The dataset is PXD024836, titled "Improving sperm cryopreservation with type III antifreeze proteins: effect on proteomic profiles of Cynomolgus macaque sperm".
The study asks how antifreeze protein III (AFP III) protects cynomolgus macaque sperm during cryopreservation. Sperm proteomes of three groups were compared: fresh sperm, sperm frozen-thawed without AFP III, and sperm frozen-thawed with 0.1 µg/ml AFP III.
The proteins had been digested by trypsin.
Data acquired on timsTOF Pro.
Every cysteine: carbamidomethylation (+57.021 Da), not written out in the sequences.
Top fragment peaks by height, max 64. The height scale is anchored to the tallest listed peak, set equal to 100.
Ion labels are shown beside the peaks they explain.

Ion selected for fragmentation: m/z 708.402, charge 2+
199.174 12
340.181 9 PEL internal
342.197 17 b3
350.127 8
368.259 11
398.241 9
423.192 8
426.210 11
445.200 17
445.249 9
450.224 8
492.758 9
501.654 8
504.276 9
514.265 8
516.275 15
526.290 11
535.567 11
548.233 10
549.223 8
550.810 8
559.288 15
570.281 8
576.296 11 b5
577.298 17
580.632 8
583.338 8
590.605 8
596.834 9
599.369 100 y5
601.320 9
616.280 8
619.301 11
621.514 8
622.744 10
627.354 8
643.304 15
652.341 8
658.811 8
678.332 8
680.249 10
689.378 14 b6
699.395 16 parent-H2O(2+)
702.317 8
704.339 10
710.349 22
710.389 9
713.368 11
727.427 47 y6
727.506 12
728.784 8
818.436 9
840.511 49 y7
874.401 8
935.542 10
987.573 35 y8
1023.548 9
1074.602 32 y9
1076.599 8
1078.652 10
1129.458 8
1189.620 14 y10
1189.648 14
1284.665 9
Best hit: LLDSFLQPELIK [99%]
Modifications: none; Elemental formula: C67H110N14O19; Calculated mass: 1414.8072 Da; Explained intensity: 39%; Bond coverage: 6 of 11; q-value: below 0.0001; Residues the ladder does not order: P8-K12